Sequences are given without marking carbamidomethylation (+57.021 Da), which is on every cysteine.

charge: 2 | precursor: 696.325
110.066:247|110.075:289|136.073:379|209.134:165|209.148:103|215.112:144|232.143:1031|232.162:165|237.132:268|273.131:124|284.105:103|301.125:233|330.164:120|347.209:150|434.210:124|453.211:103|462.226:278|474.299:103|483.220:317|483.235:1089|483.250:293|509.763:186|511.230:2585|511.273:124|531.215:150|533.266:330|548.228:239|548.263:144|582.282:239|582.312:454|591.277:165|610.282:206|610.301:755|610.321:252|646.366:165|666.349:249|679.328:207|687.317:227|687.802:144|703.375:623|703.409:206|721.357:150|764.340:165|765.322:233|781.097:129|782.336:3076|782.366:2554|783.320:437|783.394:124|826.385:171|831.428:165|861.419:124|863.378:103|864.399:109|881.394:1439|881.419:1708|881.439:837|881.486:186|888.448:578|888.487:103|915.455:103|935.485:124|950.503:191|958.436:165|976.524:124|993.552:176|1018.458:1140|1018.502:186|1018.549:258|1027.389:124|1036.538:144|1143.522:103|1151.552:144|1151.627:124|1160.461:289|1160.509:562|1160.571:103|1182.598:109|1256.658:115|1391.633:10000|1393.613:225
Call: (-17.03)-QVYHVSFNSDGR
ID confidence: almost certain, 99%
Chemical formula: C61H86N18O20 | Monoisotopic mass: 1390.6266 Da | Bond coverage: 6 of 11 | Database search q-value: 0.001 | Precursor neutral mass: 1390.635 Da | Residues the ladder does not order: Q1-V2, S6-N8, S9-D10, G11-R12
Ions assigned:
136.073  imm Y
215.112  y2-NH3
232.143  y2
483.235  a4
511.230  b4
531.215  y5-NH3
591.277  y10++
610.301  b5
679.328  b6-H2O
687.317  prec-H2O++
687.802  prec-NH3++
764.340  y7-H2O
765.322  y7-NH3
782.336  y7
826.385  b7-H2O
864.399  y8-NH3
881.419  y8
958.436  b8
1018.458  y9
1160.509  b10
1391.633  prec

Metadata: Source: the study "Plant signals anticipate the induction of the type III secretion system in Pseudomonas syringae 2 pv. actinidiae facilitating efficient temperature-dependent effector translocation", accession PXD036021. Taxonomy: Pseudomonas syringae. Culture supernatants concentrated (3 kDa), acetone precipitated, solubilized in urea/thiourea/CHAPS, trypsin digested; micro-LC C18, TripleTOF 5600+, DDA and DIA (SWATH) label-free. The proteins underwent trypsin digestion. Data were collected on TripleTOF 5600.